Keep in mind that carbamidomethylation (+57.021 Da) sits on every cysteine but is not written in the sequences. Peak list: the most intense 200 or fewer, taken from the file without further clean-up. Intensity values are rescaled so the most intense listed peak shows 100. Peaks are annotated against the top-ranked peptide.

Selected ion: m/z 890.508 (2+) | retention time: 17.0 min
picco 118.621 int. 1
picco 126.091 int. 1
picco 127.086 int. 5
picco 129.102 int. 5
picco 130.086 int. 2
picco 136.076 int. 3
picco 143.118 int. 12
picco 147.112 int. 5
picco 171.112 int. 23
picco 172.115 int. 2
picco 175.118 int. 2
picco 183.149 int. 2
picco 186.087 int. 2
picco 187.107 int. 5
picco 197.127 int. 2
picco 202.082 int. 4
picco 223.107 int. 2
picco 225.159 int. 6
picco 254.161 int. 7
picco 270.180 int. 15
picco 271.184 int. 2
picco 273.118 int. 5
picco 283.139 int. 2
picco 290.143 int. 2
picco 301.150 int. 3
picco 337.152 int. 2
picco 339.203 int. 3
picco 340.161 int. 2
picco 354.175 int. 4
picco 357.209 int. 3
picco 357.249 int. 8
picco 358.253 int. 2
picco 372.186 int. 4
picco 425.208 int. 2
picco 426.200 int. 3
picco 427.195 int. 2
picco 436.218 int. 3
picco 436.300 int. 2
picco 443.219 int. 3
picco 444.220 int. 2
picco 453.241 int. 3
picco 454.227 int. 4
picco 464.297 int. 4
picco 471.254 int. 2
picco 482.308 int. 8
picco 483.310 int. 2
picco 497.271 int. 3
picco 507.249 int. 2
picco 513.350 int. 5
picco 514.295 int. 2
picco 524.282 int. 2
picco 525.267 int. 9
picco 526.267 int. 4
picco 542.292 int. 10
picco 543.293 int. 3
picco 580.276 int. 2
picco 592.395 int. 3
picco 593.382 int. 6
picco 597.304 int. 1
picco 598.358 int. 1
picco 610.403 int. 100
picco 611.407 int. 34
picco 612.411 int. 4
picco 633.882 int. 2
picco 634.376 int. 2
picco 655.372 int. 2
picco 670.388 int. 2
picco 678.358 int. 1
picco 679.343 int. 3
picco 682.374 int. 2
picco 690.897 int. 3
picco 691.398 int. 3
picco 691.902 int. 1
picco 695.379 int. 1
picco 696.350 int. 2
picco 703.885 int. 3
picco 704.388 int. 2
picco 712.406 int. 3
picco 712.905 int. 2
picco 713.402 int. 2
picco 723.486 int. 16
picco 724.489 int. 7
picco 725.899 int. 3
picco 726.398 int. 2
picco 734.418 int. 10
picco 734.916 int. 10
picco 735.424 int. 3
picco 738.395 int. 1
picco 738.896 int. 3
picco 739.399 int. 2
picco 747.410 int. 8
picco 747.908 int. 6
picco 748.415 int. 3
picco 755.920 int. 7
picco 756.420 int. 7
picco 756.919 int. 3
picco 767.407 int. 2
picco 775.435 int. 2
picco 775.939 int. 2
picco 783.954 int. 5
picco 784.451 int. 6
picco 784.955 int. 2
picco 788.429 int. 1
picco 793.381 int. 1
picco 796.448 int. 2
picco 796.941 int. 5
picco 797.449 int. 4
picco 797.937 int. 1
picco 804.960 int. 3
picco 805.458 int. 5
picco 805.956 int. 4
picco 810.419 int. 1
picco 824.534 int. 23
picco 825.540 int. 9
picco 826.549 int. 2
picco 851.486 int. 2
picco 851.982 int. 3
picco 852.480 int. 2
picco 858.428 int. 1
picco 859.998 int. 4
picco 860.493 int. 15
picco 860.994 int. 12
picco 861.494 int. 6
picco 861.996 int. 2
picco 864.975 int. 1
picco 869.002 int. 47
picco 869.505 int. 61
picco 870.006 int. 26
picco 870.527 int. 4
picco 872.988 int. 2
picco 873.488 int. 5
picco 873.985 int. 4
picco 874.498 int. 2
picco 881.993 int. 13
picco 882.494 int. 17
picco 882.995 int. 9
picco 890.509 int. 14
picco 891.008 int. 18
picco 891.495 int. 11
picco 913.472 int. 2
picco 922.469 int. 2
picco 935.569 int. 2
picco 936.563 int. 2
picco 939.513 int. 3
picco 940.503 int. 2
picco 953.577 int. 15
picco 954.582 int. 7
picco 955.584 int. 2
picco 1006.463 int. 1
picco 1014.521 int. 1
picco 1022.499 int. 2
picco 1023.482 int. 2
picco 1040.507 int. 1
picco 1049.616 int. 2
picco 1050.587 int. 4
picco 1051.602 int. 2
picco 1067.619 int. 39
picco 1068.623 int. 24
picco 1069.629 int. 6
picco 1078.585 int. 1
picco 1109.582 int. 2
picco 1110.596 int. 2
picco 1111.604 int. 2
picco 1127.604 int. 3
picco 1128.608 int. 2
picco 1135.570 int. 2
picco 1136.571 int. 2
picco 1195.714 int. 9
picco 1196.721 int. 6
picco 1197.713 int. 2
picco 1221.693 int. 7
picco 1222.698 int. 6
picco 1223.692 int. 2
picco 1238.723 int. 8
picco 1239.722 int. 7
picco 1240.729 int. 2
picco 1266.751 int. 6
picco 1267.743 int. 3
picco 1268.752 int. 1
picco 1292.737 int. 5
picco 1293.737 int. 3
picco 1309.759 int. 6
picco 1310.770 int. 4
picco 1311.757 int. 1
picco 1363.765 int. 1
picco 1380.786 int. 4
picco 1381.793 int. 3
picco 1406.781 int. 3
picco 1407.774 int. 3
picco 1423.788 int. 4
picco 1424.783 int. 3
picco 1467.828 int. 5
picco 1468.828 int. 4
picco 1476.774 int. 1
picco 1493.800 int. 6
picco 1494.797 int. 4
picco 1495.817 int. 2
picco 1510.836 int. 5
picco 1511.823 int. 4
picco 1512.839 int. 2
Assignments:
y(5)+: 610.403
y(9)+: 1067.619
y(5)+ M+1: 611.407
y(9)+ M+1: 1068.623
y(7)+: 824.534
b(2)+: 171.112
p++ M+1: 891.008
p-NH3++ M+1: 882.494
y(6)+: 723.486
b(3)+: 270.180
y(8)+: 953.577
p++: 890.509
p-NH3++: 881.993
a(2)+: 143.118
b(6)+: 542.292
y(7)+ M+1: 825.540
b(6)-NH3+: 525.267
p-NH3++ M+2: 882.995
y(10)+: 1238.723
y(3)+: 357.249
y(13)-NH3++: 747.410
y(13)++ M+1: 756.420
y(10)-NH3+: 1221.693
y(8)+ M+1: 954.582
PR internal: 254.161
y(10)+ M+1: 1239.722
y(6)+ M+1: 724.489
y(13)++: 755.920
y(13)-NH3++ M+1: 747.908
y(5)-NH3+: 593.382
y(9)+ M+2: 1069.629
y(11)+: 1309.759
y(10)-NH3+ M+1: 1222.698
y(13)-NH3+: 1493.800
VS internal: 187.107
y(1)+: 147.112
y(4)+: 513.350
y(14)++: 805.458
SNA internal: 273.118
y(1)-H2O+: 129.102
y(14)-NH3++: 796.941
y(11)-NH3+: 1292.737
y(13)+: 1510.836
y(9)-NH3+: 1050.587
SN internal: 202.082
y(11)+ M+1: 1310.770
y(5)+ M+2: 612.411
y(13)-NH3+ M+1: 1494.797
b(5)-NH3+: 454.227
VSNA internal: 372.186
y(14)-NH3++ M+1: 797.449
b(6)-NH3+ M+1: 526.267
y(14)++ M+1: 805.956
IPRP internal: 464.297
y(12)-NH3+: 1406.781
y(11)-NH3+ M+1: 1293.737
b(4)+: 357.209
y(13)++ M+2: 756.919
b(4)-H2O+: 339.203
y(12)-NH3+ M+1: 1407.774
b(6)+ M+1: 543.293
y(12)++: 712.406
VSN internal: 301.150
y(13)-NH3++ M+2: 748.415
b(5)-H2O+: 453.241
y(12)++ M+1: 712.905
SNAK[Carbamyl] internal: 444.220
b(6)-H2O+: 524.282
y(12)++ M+2: 713.402
y(10)+ M+2: 1240.729
y(9)-H2O+: 1049.616
y(7)+ M+2: 826.549
y(14)-H2O++: 796.448
b(3)+ M+1: 271.184
y(8)-H2O+: 935.569
y(8)+ M+2: 955.584
NA internal: 186.087
y(1)-NH3+: 130.086
y(3)+ M+1: 358.253
b(2)+ M+1: 172.115
VSN-H2O internal: 283.139
a(6)+: 514.295
b(5)+: 471.254
y(10)-NH3+ M+2: 1223.692
b(7)-H2O+: 695.379
b(10)-NH3+: 1040.507
Top hit: GLVSNAK[Carbamyl]NETIPRPIK (90%)
Modifications: carbamylation on K7
Chemical formula: C77H134N24O24
Monoisotopic mass: 1779.0003 Da
Bond coverage: 13 of 15
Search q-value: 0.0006
Source protein: DNA-directed RNA polymerase subunit beta' (rpoC, Q8CJT1)
Position in protein: 817-832
Order not fixed by the main ion series: G1-L2, P14-I15

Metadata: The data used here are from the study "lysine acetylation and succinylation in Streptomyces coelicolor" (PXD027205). Species: Streptomyces coelicolor. Recorded for this sample: strain: M145; material: mycelium cells; medium: TSB with 50 mM glucose; time: log phase, 2 days. Digested with trypsin. Peptides were fragmented with HCD and the spectra were recorded on Q Exactive HF-X.